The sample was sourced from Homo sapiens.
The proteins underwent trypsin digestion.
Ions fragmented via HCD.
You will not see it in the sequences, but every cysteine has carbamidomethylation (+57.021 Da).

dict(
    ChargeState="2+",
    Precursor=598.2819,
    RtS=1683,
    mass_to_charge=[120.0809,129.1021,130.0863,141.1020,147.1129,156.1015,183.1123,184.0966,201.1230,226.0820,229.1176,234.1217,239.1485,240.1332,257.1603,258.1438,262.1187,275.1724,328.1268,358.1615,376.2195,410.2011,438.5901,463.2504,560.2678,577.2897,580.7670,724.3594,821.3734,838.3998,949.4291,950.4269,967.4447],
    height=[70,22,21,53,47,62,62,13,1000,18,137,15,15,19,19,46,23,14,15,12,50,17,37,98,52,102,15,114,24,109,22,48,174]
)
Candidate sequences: {"DIENFNSTQK": "99%"}
Mods: none; Molecular formula: C50H78N14O20; Theoretical neutral mass: 1194.5517 Da; Intensity explained: 87%; Cleavages seen: 8 of 9; Observed mass: 1194.549 Da
Peaks accounted for: immonium F = 120.0809, y1-H2O = 129.1021, y1-NH3 = 130.0863, y1 = 147.1129, a2 = 201.1230, b2 = 229.1176, internal-NF-CO = 234.1217, y2-H2O = 257.1603, y2-NH3 = 258.1438, internal-NF = 262.1187, y2 = 275.1724, b3 = 358.1615, y3 = 376.2195, y4 = 463.2504, y5-NH3 = 560.2678, y5 = 577.2897, y6 = 724.3594, y7-NH3 = 821.3734, y7 = 838.3998, y8-H2O = 949.4291, y8-NH3 = 950.4269, y8 = 967.4447